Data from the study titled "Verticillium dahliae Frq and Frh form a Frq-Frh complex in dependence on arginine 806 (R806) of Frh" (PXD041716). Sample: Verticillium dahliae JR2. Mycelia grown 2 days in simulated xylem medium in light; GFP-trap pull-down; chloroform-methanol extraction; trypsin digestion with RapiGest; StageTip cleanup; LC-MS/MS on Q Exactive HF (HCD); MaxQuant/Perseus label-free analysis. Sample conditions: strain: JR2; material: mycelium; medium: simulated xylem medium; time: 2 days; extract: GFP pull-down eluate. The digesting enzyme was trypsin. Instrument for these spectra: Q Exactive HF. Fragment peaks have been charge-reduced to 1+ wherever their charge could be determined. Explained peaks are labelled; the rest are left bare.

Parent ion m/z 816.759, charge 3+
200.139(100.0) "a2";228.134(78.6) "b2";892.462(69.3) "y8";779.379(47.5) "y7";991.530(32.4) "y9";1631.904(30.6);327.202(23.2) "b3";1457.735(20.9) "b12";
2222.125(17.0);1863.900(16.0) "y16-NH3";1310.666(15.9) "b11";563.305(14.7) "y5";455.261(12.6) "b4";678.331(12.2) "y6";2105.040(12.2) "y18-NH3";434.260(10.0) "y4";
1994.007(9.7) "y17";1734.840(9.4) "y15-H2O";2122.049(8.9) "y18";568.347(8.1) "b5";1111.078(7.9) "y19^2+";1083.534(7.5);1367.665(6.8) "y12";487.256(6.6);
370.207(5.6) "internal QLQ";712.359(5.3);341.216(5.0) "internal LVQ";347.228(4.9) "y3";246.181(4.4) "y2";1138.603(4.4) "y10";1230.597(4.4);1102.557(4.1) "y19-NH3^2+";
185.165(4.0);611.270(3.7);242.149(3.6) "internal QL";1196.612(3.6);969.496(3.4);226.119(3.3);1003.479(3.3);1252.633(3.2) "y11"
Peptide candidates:
* [+57.0215]-GLVQLQQEKDNFVITDESTVK, likely, 70%
Neutral mass: 2447.255 Da